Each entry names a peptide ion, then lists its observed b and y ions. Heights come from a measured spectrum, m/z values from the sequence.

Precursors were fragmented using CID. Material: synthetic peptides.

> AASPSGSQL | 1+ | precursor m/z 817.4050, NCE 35
230.114 | 1 = b3
260.160 | 7 = y2
327.166 | 2 = b4
347.193 | 10 = y3
404.214 | 17 = y4
414.198 | 17 = b5
471.220 | 29 = b6
491.246 | 23 = y5
558.252 | 98 = b7
588.299 | 999 = y6
675.331 | 738 = y7
686.310 | 291 = b8
746.368 | 11 = y8

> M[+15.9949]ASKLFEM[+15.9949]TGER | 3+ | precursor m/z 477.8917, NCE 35
175.119 | 56 = y1
181.095 | 3 = y3^2
219.080 | 199 = b2
231.619 | 20 = y4^2
274.149 | 5 = b5^2
304.162 | 34 = y2
305.137 | 54 = y5^2
306.112 | 18 = b3
347.683 | 64 = b6^2
361.183 | 264 = y3
369.658 | 67 = y6^2
412.205 | 185 = b7^2
434.207 | 85 = b4
443.192 | 90 = y7^2
462.231 | 437 = y4
485.722 | 26 = b8^2
499.734 | 31 = y8^2
536.246 | 51 = b9^2
547.291 | 27 = b5
563.782 | 101 = y9^2
564.757 | 21 = b10^2
607.298 | 999 = y10^2
609.266 | 210 = y5
642.816 | 403 = y11^2
694.359 | 74 = b6
738.309 | 90 = y6
823.402 | 57 = b7
885.377 | 12 = y7
970.437 | 11 = b8
998.461 | 6 = y8
1071.485 | 2 = b9

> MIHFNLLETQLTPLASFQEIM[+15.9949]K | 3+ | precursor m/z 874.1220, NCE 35
294.148 | 34 = y2
322.155 | 3 = b5^2
382.191 | 20 = b3
407.232 | 33 = y3
435.239 | 2 = b7^2
499.760 | 5 = b8^2
529.259 | 6 = b4
536.275 | 129 = y4
550.284 | 27 = b9^2
590.308 | 388 = y10^2
614.313 | 90 = b10^2
640.831 | 157 = y11^2
643.302 | 17 = b5
664.333 | 179 = y5
670.855 | 226 = b11^2
697.373 | 26 = y12^2
721.379 | 717 = b12^2
756.386 | 44 = b6
761.403 | 63 = y13^2
769.905 | 51 = b13^2
811.402 | 174 = y6
826.447 | 136 = b14^2
861.966 | 412 = b15^2
898.434 | 335 = y7
905.482 | 107 = b16^2
932.990 | 16 = y16^2
969.471 | 261 = y8
979.016 | 85 = b17^2
989.532 | 8 = y17^2
998.513 | 101 = b8
1043.046 | 203 = b18^2
1046.553 | 4 = y18^2
1082.555 | 61 = y9
1099.560 | 62 = b9
1107.567 | 114 = b19^2
1164.109 | 159 = b20^2
1179.608 | 999 = y10
1188.617 | 14 = y20^2
1227.619 | 66 = b10
1237.627 | 264 = b21^2
1280.656 | 161 = y11
1340.703 | 80 = b11
1393.740 | 31 = y12
1441.751 | 224 = b12
1521.798 | 2 = y13
1651.888 | 2 = b14
1722.925 | 2 = b15
1751.888 | 1 = y15

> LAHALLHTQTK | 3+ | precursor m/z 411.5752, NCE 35
147.113 | 17 = y1
185.128 | 165 = b2
188.613 | 1 = y3^2
197.116 | 2 = b4^2
239.137 | 6 = y4^2
248.160 | 19 = y2
307.666 | 140 = y5^2
310.200 | 3 = b6^2
322.187 | 195 = b3
364.208 | 105 = y6^2
376.219 | 21 = y3
378.729 | 258 = b7^2
393.224 | 49 = b4
420.751 | 56 = y7^2
429.253 | 39 = b8^2
456.269 | 460 = y8^2
477.267 | 274 = y4
493.283 | 46 = b9^2
506.309 | 66 = b5
524.799 | 999 = y9^2
543.806 | 104 = b10^2
560.317 | 433 = y10^2
614.326 | 58 = y5
619.393 | 84 = b6
727.410 | 25 = y6
756.452 | 5 = b7
840.494 | 31 = y7
857.499 | 1 = b8
911.531 | 18 = y8
985.558 | 1 = b9

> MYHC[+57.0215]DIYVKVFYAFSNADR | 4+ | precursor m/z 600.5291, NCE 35
175.119 | 71 = y1
181.095 | 9 = y3^2
238.117 | 33 = y4^2
281.633 | 136 = y5^2
290.146 | 88 = y2
295.111 | 31 = b2
296.604 | 20 = b4^2
354.117 | 64 = b5^2
355.167 | 321 = y6^2
361.183 | 255 = y3
404.184 | 69 = b9^3
410.659 | 85 = b6^2
432.170 | 72 = b3
437.207 | 100 = b10^3
472.217 | 161 = y8^2
475.226 | 401 = y4
486.230 | 172 = b11^3
492.191 | 138 = b7^2
527.268 | 180 = y13^3
541.725 | 145 = b8^2
545.751 | 242 = y9^2
562.258 | 858 = y5
564.263 | 739 = b13^3
592.201 | 999 = b4
603.305 | 3 = y15^3
605.773 | 21 = b9^2
613.286 | 291 = b14^3
655.307 | 126 = b10^2
656.649 | 135 = y16^3
659.333 | 57 = y11^2
680.311 | 51 = b16^3
702.335 | 245 = y17^3
703.990 | 273 = b17^3
707.228 | 141 = b5
709.326 | 382 = y6
728.841 | 221 = b11^2
742.333 | 142 = b18^3
756.690 | 140 = y18^3
846.941 | 872 = y14^2
904.454 | 3 = y15^2
943.427 | 32 = y8
962.942 | 126 = b15^2
983.375 | 67 = b7
984.470 | 42 = y16^2
1019.963 | 33 = b16^2
1052.999 | 12 = y17^2
1055.482 | 62 = b17^2
1082.443 | 160 = b8
1090.495 | 3 = y9
1112.995 | 2 = b18^2
1189.564 | 6 = y10
1210.538 | 6 = b9
1309.607 | 3 = b10

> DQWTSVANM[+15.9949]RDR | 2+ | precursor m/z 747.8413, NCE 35
244.093 | 17 = b2
290.146 | 11 = y2
389.685 | 2 = y6^2
430.172 | 19 = b3
439.219 | 4 = y7^2
446.247 | 2 = y3
482.735 | 6 = y8^2
531.220 | 16 = b4
533.259 | 7 = y9^2
593.282 | 5 = y4
603.272 | 3 = b10^2
626.299 | 30 = y10^2
660.786 | 15 = b11^2
690.328 | 999 = y11^2
707.325 | 146 = y5
778.362 | 5 = y6
788.357 | 6 = b7
877.431 | 2 = y7
902.400 | 4 = b8
964.463 | 4 = y8
1049.436 | 22 = b9
1065.511 | 3 = y9
1205.537 | 22 = b10
1320.564 | 94 = b11

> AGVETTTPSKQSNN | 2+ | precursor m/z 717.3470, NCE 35
228.134 | 5 = b3
247.104 | 19 = y2
334.136 | 30 = y3
357.177 | 41 = b4
458.225 | 34 = b5
462.194 | 32 = y4
488.738 | 2 = y9^2
539.262 | 5 = y10^2
550.783 | 9 = b11^2
559.272 | 43 = b6
590.289 | 35 = y5
594.299 | 25 = b12^2
603.784 | 51 = y11^2
651.320 | 293 = b13^2
653.318 | 21 = y12^2
660.320 | 232 = b7
677.321 | 55 = y6
681.828 | 35 = y13^2
757.373 | 147 = b8
774.374 | 999 = y7
844.405 | 24 = b9
875.422 | 231 = y8
972.500 | 62 = b10
976.469 | 135 = y9
1077.517 | 85 = y10
1100.558 | 111 = b11
1187.590 | 89 = b12
1206.560 | 11 = y11
1301.633 | 13 = b13

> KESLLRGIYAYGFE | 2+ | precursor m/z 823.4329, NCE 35
258.145 | 16 = b2
295.129 | 96 = y2
345.177 | 4 = b3
352.150 | 43 = y3
392.737 | 4 = b7^2
449.279 | 10 = b8^2
458.261 | 14 = b4
515.214 | 188 = y4
530.811 | 58 = b9^2
538.264 | 6 = y9^2
566.330 | 110 = b10^2
571.345 | 36 = b5
586.251 | 89 = y5
594.806 | 54 = y10^2
647.861 | 759 = b11^2
676.372 | 219 = b12^2
694.864 | 11 = y12^2
727.446 | 284 = b6
749.906 | 999 = b13^2
759.385 | 60 = y13^2
784.468 | 42 = b7
862.398 | 9 = y7
897.552 | 450 = b8
919.420 | 25 = y8
1060.615 | 436 = b9
1075.521 | 111 = y9
1131.652 | 574 = b10
1188.605 | 83 = y10
1294.715 | 205 = b11
1301.689 | 30 = y11
1351.737 | 135 = b12
1388.721 | 160 = y12
1498.805 | 13 = b13
1517.763 | 110 = y13

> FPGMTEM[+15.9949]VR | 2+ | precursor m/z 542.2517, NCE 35
175.119 | 61 = y1
245.128 | 90 = b2
274.187 | 29 = y2
275.636 | 10 = y4^2
302.150 | 41 = b3
326.160 | 49 = y5^2
420.191 | 19 = y7^2
421.223 | 61 = y3
433.190 | 97 = b4
468.717 | 999 = y8^2
550.265 | 42 = y4
651.313 | 264 = y5
663.281 | 17 = b6
782.354 | 61 = y6
810.316 | 31 = b7
839.375 | 414 = y7
909.384 | 57 = b8
936.428 | 65 = y8

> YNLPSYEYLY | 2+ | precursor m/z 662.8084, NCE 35
278.114 | 265 = b2
295.165 | 224 = y2
391.198 | 424 = b3
458.229 | 325 = y3
488.250 | 229 = b4
575.282 | 138 = b5
587.271 | 795 = y4
738.346 | 679 = b6
750.334 | 120 = y5
837.367 | 71 = y6
867.388 | 399 = b7
934.419 | 637 = y7
1030.452 | 529 = b8
1047.503 | 12 = y8
1143.536 | 999 = b9